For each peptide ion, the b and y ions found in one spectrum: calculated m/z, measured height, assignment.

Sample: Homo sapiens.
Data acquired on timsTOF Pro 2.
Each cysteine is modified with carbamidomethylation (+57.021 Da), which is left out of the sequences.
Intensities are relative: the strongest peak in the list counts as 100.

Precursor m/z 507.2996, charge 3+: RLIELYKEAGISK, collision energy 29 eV
234.145 ... 56 <y2>
270.192 ... 28 <b2>
366.716 ... 64 <y7++>
383.277 ... 32 <b3>
404.250 ... 27 <y4>
448.248 ... 49 <y8++>
475.287 ... 11 <y5>
504.790 ... 49 <y9++>
512.319 ... 100 <b4>
523.306 ... 57 <b8++>
558.824 ... 63 <b9++>
587.335 ... 39 <b10++>
604.330 ... 98 <y6>
625.403 ... 89 <b5>
643.877 ... 76 <b11++>
682.395 ... 50 <y12++>
732.425 ... 61 <y7>
788.466 ... 67 <b6>
895.488 ... 32 <y8>
916.561 ... 16 <b7>
1045.604 ... 18 <b8>
1116.641 ... 11 <b9>
1137.615 ... 55 <y10>

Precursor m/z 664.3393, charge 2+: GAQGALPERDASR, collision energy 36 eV
333.188 ... 96 <y3>
385.183 ... 100 <b5>
498.267 ... 56 <b6>
733.359 ... 48 <y6>
1066.528 ... 72 <b11>
1153.560 ... 82 <b12>

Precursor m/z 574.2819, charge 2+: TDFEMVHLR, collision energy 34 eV
217.082 ... 29 <b2>
288.203 ... 35 <y2>
364.150 ... 39 <b3>
425.262 ... 48 <y3>
493.193 ... 38 <b4>
524.330 ... 42 <y4>
624.233 ... 28 <b5>
655.371 ... 100 <y5>
784.413 ... 59 <y6>
860.361 ... 28 <b7>
931.482 ... 72 <y7>
973.445 ... 20 <b8>
1046.509 ... 41 <y8>

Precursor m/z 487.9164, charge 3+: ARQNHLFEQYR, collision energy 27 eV
304.157 ... 62 <b5++>
360.699 ... 30 <b6++>
434.233 ... 31 <b7++>
466.241 ... 45 <y3>
470.247 ... 37 <b4>
496.751 ... 26 <y7++>
562.783 ... 3 <b9++>
595.283 ... 58 <y4>
607.306 ... 30 <b5>
720.390 ... 26 <b6>
742.352 ... 100 <y5>
855.436 ... 21 <y6>
867.458 ... 11 <b7>
992.495 ... 36 <y7>

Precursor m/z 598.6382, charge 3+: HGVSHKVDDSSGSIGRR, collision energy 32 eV
381.188 ... 36 <b4>
410.225 ... 100 <y8++>
638.834 ... 78 <y12++>
707.363 ... 87 <y13++>
750.879 ... 46 <y14++>
819.443 ... 51 <y8>
828.924 ... 37 <y16++>
1049.497 ... 7 <y10>

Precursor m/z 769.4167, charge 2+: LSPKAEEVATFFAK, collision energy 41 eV
365.218 ... 63 <y3>
426.271 ... 46 <b4>
497.308 ... 43 <b5>
512.287 ... 7 <y4>
613.334 ... 100 <y5>
626.351 ... 77 <b6>
684.372 ... 53 <y6>
755.393 ... 40 <b7>
783.440 ... 67 <y7>
854.462 ... 40 <b8>
912.483 ... 64 <y8>
925.499 ... 45 <b9>
1026.547 ... 50 <b10>
1041.525 ... 33 <y9>
1112.562 ... 47 <y10>
1173.615 ... 45 <b11>
1240.657 ... 49 <y11>
1337.710 ... 54 <y12>
1391.721 ... 40 <b13>

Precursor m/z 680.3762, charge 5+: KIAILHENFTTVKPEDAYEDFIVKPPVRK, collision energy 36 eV
499.335 ... 65 <y4>
584.330 ... 100 <b10++>
596.388 ... 68 <y5>
724.483 ... 39 <y6>
781.440 ... 55 <y13++>
823.551 ... 41 <y7>
838.954 ... 55 <y14++>
919.536 ... 28 <b8>
1198.731 ... 33 <y10>
1231.616 ... 52 <b21++>

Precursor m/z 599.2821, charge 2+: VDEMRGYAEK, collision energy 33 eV
567.277 ... 69 <y5>
631.287 ... 29 <b5>
723.378 ... 78 <y6>
851.372 ... 100 <b7>
854.419 ... 82 <y7>
922.409 ... 83 <b8>
983.461 ... 86 <y8>
1051.451 ... 70 <b9>
1098.488 ... 71 <y9>